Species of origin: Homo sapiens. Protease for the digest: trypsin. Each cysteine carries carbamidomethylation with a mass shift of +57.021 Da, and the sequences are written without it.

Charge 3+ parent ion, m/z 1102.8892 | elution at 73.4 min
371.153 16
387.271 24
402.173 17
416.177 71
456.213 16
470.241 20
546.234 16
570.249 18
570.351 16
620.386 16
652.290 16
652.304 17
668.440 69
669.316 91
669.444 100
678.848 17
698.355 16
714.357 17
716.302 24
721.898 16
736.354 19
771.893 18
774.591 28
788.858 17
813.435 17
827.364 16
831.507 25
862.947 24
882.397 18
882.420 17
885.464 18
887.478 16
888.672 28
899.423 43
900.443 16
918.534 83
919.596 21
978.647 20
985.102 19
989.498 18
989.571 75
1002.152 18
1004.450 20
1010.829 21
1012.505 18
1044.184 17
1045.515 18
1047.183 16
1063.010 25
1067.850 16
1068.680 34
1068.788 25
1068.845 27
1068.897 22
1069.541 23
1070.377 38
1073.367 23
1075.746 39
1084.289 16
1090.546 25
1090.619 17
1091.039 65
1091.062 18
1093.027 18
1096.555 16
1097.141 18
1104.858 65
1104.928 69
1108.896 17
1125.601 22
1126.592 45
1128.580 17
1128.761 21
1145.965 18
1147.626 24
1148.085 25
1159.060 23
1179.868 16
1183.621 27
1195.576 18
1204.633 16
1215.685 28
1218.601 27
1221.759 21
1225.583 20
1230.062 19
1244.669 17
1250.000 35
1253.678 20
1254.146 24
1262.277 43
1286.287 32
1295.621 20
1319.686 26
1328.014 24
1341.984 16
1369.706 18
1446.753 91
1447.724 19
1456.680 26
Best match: DSVNPGVMVLLGCGALSSTCGQLASYPLALVR at M+1 (0.85)
Mods: only the fixed ones
Elemental formula: C142H237N39O45S3
Calculated monoisotopic mass: 3304.6618 Da
Intensity explained: 28%
Bond coverage: 11 of 31
Neutral mass: 3305.646 Da (M+1 peak)
Order taken from the database: D1-N4, P5-G6, M8-V9, G12-L23, P27-A29, L30-R32
Ion assignments:
y3: 387.271
y6: 668.440
y7: 831.507
y8: 918.534
y9: 989.571
y21++: 1091.039
b4: 416.177
b6: 570.249
b7: 669.316
b9: 899.423
b10: 1012.505
b11: 1125.601
y24-H2O++: 1244.669
b7-NH3: 652.290
b9-NH3: 882.397
p-H2O+++: 1096.555
y6 M+1: 669.444